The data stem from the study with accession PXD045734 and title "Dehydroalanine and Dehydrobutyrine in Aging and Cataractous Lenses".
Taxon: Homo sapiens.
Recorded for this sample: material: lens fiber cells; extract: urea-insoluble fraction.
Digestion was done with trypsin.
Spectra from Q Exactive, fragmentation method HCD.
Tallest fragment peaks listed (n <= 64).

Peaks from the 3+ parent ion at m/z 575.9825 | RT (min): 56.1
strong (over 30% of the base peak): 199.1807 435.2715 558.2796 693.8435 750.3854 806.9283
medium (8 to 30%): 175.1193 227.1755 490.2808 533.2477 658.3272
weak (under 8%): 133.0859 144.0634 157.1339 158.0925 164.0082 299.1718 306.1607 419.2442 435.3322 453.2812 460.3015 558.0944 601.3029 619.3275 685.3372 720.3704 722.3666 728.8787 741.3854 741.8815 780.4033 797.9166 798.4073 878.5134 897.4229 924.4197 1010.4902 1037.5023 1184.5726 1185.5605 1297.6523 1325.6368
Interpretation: unknown